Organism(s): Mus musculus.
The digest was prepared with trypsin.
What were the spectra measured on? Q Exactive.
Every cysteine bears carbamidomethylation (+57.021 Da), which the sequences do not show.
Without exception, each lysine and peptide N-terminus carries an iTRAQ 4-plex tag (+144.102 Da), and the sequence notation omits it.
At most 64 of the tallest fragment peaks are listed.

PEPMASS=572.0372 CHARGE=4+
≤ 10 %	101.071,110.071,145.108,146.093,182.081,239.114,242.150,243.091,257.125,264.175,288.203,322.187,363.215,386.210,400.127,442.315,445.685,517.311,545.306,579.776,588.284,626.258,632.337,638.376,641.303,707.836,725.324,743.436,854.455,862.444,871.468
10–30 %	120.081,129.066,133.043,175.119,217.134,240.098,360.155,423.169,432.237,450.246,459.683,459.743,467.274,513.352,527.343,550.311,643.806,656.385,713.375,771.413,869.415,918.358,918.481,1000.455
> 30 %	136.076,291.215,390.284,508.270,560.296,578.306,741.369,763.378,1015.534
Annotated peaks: 291.215 y1+ +K, 390.284 y2+ +V, 527.343 y3+ +H, 264.175 y3++, 656.385 y4+ +E, 771.413 y5+ +D, 386.210 y5++, 918.481 y6+ +F, 459.743 y6++, 1015.534 y7+ +P, 508.270 y7++, 588.284 y8++ +C, 363.215 b2+ +AF, 450.246 b3+ +S, 578.306 b4+ +Q, 741.369 b5+ +Y, 854.455 b6+ +L, 638.376 y4-H2O+, 579.776 y8-NH3++, 643.806 y9-NH3++, 707.836 y10-NH3++, 432.237 b3-H2O+, 560.296 b4-H2O+, 550.311 a4+, 713.375 a5+, 242.150 LQ internal, 257.125 QQ internal, 360.155 PFD internal, 626.258 PFDEH internal, 725.324 PFDEHV internal, 101.071 Imm-Q, 110.071 Imm-H, 120.081 Imm-F, 133.043 Imm-C(cam), 136.076 Imm-Y, 145.108 whole tag
Peptide call: AFSQYLQQCPFDEHVK
Confidence: very strong, 99%
Mods: only the fixed ones; Formula: C98[13C]6H153N25[15N]2O29S; Error: +0.3 ppm; Matched intensity: 70%; Bond coverage: 13 of 15; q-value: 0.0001; Organism: Bos taurus; Measured neutral mass: 2284.120 Da; Cleavage: one end was not made by the enzyme